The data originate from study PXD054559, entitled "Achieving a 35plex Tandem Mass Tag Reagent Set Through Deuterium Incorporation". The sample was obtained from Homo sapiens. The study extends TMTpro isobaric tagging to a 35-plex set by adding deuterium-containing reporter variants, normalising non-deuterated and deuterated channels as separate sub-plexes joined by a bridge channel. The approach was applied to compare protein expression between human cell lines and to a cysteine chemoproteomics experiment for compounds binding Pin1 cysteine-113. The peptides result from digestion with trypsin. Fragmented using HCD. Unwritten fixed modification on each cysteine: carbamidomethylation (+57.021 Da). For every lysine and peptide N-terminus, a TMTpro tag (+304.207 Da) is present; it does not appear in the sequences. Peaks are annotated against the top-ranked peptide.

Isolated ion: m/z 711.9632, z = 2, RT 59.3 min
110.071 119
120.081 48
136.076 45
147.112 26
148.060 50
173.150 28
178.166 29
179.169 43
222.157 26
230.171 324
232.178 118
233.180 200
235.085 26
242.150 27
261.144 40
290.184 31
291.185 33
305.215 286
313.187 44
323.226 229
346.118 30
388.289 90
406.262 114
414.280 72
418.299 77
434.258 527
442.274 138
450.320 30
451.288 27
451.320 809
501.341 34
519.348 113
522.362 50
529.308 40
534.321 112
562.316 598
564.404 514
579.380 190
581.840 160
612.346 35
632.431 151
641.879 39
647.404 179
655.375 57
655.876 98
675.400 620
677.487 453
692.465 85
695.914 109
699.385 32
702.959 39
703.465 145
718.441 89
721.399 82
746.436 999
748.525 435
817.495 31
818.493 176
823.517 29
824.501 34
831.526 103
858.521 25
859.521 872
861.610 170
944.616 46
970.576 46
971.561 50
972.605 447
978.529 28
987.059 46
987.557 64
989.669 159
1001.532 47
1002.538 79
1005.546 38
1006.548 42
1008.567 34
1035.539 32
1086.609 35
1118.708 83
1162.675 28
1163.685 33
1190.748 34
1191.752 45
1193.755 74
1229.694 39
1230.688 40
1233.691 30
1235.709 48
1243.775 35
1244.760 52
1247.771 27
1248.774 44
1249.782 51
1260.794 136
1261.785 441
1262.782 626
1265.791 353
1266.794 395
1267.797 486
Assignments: 451.320 is y1 +K, 564.404 is y2 +L, 677.487 is y3 +L, 748.525 is y4 +A, 861.610 is y5 +L, 989.669 is y6 +Q, 434.258 is b1 +E, 562.316 is b2 +Q, 675.400 is b3 +L, 746.436 is b4 +A, 859.521 is b5 +L, 972.605 is b6 +L, 406.262 is a1, 534.321 is a2, 647.404 is a3, 718.441 is a4, 831.526 is a5, 944.616 is a6, 702.959 is p-H2O^2, 242.150 is int(QL), 313.187 is int(QLA), 305.215 is intact tag
Match: EQLALLK, 80% or EQLAILK, 20%
Observed mass: 1421.912 Da